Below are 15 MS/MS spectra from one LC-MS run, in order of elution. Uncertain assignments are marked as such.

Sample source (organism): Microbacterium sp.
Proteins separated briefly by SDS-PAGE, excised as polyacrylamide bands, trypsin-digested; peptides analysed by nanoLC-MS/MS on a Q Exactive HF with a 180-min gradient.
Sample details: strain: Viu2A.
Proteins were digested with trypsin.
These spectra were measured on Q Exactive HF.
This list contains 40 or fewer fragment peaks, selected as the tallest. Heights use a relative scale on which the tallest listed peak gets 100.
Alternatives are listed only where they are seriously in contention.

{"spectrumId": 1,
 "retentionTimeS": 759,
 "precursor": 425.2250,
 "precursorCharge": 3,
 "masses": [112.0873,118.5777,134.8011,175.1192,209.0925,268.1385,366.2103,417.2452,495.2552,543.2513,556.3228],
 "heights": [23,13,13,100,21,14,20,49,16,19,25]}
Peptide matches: {"QREESARLER": 0.90}
Annotation: imm. R-17 112.0873, y_1 175.1192, b_2-17 268.1385, y_6(2+) 366.2103, y_3 417.2452, y_8(2+) 495.2552, b_4 543.2513, y_4-17 556.3228

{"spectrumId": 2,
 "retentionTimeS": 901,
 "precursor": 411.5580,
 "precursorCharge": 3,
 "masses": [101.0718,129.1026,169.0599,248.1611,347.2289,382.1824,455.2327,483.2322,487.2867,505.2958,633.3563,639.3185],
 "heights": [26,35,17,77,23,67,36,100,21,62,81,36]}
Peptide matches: {"EGGRTVGAGTVTK": 0.90}
Annotation: y_1-18 129.1026, b_2-18 169.0599, y_2 248.1611, y_3 347.2289, b_4-18 382.1824, b_5-18 483.2322, y_5-18 487.2867, y_5 505.2958, y_7 633.3563, b_7-18 639.3185

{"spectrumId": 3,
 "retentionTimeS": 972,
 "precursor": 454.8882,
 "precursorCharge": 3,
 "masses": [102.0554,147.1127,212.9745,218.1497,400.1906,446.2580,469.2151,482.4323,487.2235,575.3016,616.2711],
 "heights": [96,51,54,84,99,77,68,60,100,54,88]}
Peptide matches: {"RAGDSETAEVEAK": 0.99}
Annotation: imm. E 102.0554, y_1 147.1127, y_2 218.1497, b_4 400.1906, y_4 446.2580, b_5-18 469.2151, b_5 487.2235, y_5 575.3016, b_6 616.2711

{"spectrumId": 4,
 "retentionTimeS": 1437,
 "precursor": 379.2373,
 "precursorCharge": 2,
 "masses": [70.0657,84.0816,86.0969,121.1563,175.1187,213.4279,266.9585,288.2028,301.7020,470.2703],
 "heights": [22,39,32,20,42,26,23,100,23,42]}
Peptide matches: {"GKAAAALR": 0.90}
Annotation: imm. K-17 84.0816, imm. L/I 86.0969, y_1 175.1187, y_2 288.2028, b_6 470.2703

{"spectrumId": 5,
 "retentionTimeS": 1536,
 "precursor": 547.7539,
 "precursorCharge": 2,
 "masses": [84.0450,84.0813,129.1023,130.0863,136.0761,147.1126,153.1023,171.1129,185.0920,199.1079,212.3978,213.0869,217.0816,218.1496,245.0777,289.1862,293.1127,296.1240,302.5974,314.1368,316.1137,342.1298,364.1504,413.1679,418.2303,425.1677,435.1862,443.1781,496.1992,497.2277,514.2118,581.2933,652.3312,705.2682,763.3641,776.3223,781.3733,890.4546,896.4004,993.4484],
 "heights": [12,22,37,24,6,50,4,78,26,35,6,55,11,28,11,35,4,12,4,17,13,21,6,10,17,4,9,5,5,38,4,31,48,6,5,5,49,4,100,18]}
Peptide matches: {"TPDEAYEAAK": 0.99}
Annotation: imm. E-18 84.0450, imm. K-17 84.0813, y_1-18 129.1023, y_1-17 130.0863, imm. Y 136.0761, y_1 147.1126, a_2 171.1129, int(PD-28) 185.0920, b_2 199.1079, int(PD) 213.0869, int(DE-28) 217.0816, y_2 218.1496, int(DE) 245.0777, y_3 289.1862, int(YE) 293.1127, b_3-18 296.1240, b_3 314.1368, int(DEA) 316.1137, int(PDE) 342.1298, int(EAY) 364.1504, int(PDEA) 413.1679, y_4 418.2303, b_4-18 425.1677, int(AYEA) 435.1862, b_4 443.1781, b_5-18 496.1992, y_9(2+) 497.2277, b_5 514.2118, y_5 581.2933, y_6 652.3312, int(PDEAYE) 705.2682, y_7-18 763.3641, y_7 781.3733, y_8 896.4004, y_9 993.4484

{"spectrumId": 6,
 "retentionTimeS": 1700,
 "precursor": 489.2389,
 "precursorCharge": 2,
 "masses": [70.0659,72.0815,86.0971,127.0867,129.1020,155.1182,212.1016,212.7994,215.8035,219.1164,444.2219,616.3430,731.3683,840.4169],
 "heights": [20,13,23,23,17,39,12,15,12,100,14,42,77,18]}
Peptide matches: {"M[Oxidation]VDGSLSPR": 0.90}
Annotation: imm. P 70.0659, imm. V 72.0815, imm. L/I 86.0971, a_2 219.1164, y_6 616.3430, y_7 731.3683

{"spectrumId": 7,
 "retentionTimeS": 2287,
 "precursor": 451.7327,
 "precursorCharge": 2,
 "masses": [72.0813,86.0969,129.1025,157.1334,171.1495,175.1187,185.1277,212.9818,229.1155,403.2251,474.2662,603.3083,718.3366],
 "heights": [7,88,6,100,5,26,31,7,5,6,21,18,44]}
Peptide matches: {"ALDEAIDR": 0.99}
Annotation: imm. L/I 86.0969, a_2 157.1334, y_1 175.1187, b_2 185.1277, int(LD) 229.1155, y_3 403.2251, y_4 474.2662, y_5 603.3083, y_6 718.3366

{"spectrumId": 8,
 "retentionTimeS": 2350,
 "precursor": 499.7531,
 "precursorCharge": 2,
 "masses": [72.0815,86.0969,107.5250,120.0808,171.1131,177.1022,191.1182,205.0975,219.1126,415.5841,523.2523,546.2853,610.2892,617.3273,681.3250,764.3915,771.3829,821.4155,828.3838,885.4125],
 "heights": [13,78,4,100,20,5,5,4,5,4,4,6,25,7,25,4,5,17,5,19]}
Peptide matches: {"IGFASSAM[Oxidation]AK": 0.99}
Annotation: imm. L/I 86.0969, imm. F 120.0808, b_2 171.1131, int(GF-28) 177.1022, int(FA-28) 191.1182, int(GF) 205.0975, int(FA) 219.1126, y_5 523.2523, y_6-64 546.2853, y_6 610.2892, y_7-64 617.3273, y_7 681.3250, y_8-64 764.3915, y_9-64 821.4155, y_8 828.3838, y_9 885.4125

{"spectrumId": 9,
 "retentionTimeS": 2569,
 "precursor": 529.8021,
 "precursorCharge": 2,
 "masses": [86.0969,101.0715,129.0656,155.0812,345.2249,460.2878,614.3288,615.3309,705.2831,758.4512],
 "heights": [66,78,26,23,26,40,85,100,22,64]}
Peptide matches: {"ATQANIATLR": 0.60}
Annotation: imm. L/I 86.0969, imm. Q 101.0715, b_2-18 155.0812, y_4 460.2878, y_7 758.4512

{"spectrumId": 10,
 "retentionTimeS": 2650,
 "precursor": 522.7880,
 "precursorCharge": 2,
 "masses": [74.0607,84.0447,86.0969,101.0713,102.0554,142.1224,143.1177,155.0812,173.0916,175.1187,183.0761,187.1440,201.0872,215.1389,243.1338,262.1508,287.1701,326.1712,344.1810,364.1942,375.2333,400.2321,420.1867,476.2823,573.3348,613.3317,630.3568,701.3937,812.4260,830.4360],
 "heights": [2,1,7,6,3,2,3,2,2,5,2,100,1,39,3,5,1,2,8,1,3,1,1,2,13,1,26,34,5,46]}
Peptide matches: {"TLEAGPTLSR": 0.99}
Annotation: a_1 74.0607, imm. E-18 84.0447, imm. L/I 86.0969, imm. E 102.0554, int(GP) 155.0812, int(EA-28) 173.0916, y_1 175.1187, int(EA-18) 183.0761, a_2 187.1440, int(EA) 201.0872, b_2 215.1389, int(LE) 243.1338, y_2 262.1508, y_5(2+) 287.1701, b_3-18 326.1712, b_3 344.1810, y_3 375.2333, y_4 476.2823, y_5 573.3348, y_6-17 613.3317, y_6 630.3568, y_7 701.3937, y_8-18 812.4260, y_8 830.4360

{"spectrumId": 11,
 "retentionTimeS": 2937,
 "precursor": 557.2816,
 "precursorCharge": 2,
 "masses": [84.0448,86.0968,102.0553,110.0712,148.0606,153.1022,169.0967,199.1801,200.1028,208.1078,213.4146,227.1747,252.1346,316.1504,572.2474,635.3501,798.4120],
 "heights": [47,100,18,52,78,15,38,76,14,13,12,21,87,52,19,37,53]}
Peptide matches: {"LLAAHEYPAE": 0.90}
Annotation: imm. E-18 84.0448, imm. L/I 86.0968, imm. E 102.0553, imm. H 110.0712, y_1 148.0606, int(PA) 169.0967, a_2 199.1801, b_2 227.1747, y_3 316.1504, b_6 635.3501, b_7 798.4120

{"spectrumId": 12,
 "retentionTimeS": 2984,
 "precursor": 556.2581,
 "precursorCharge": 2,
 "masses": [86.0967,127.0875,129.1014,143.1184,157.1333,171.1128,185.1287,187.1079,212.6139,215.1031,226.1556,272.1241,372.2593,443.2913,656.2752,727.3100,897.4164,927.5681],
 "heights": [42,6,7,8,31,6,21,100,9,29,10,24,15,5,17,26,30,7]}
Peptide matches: {"DVGLAYC[Carbamidomethyl]DAK": 0.90}
Annotation: imm. L/I 86.0967, y_1-18 129.1014, int(GL-28) 143.1184, int(LA-28) 157.1333, int(GL) 171.1128, int(LA) 185.1287, a_2 187.1079, b_2 215.1031, b_3 272.1241, y_5 656.2752, y_6 727.3100, y_8 897.4164

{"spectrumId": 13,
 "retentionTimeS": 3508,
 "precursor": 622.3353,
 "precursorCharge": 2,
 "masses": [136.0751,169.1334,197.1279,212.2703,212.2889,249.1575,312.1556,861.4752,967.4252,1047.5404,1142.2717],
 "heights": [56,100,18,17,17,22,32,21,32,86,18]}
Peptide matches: {"VPDKSGNSLAQK": 0.60}
Annotation: a_2 169.1334, b_2 197.1279, b_3 312.1556, y_10 1047.5404

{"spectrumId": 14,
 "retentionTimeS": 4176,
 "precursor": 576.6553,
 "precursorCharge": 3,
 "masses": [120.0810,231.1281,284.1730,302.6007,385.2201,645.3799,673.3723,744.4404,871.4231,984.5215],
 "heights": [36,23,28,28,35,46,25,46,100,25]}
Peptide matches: {"QLRDEGTAIVFITHK": 0.90}
Annotation: imm. F 120.0810, y_2 284.1730, y_3 385.2201, y_5 645.3799, y_6 744.4404, b_8 871.4231, b_9 984.5215

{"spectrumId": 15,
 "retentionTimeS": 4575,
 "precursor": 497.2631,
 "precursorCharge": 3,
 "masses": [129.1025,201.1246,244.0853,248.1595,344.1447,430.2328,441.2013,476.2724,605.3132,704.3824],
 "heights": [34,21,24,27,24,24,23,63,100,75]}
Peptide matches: {"DSKVIDGAVEDLTK": 0.90}
Annotation: y_1-18 129.1025, y_2 248.1595, int(VED) 344.1447, b_4 430.2328, y_4 476.2724, y_5 605.3132, y_6 704.3824